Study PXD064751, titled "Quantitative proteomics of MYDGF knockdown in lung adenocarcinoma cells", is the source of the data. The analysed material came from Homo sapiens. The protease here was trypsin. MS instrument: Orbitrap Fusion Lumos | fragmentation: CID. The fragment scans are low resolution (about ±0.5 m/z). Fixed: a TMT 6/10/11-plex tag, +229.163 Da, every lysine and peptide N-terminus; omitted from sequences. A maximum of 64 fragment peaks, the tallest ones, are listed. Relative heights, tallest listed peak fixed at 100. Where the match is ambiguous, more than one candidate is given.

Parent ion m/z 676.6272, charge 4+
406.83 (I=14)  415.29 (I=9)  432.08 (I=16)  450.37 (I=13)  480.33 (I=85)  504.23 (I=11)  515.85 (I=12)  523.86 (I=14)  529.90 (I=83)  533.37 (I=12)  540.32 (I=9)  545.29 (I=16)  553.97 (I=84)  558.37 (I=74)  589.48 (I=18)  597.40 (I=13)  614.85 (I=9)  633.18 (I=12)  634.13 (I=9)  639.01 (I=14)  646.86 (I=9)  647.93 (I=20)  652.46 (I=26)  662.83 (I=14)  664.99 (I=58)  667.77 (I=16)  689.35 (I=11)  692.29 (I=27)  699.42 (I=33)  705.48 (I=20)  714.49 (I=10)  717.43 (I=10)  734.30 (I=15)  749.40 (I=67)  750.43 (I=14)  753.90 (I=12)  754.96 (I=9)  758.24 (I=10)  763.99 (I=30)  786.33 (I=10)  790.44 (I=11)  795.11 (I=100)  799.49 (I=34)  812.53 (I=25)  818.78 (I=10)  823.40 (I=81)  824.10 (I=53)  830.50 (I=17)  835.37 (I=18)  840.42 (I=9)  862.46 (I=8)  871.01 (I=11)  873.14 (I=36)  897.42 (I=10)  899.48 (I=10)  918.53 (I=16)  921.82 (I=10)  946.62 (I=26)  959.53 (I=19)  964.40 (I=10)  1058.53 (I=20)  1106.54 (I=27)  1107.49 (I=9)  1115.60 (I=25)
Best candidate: ATTPVIM(ox)VGPGTGVAPFIGFIQER
Reliability: 0.99
Calculated monoisotopic mass: 2702.4668 Da; Mass error: +4.7 ppm; Share of listed intensity explained: 52%; Bond coverage: 12 of 23; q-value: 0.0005; Protein: NADPH--cytochrome P450 reductase (POR, P16435); Taxon: Homo sapiens; Neutral mass: 2702.480 Da
Fragment assignments:
mz,ion
529.90,b8++
545.29,y4
553.97,y9++
589.48,y10++
639.01,y11++
692.29,y5
699.42,b5
714.49,b13++
749.40,y6
750.43,y6 iso1
763.99,b14++
795.11,y15++
799.49,b15++
812.53,b6
823.40,y16++
862.46,y7
873.14,y17++
946.62,y18++
959.53,b7
1058.53,b8
1106.54,y9
1107.49,y9 iso1
1115.60,b9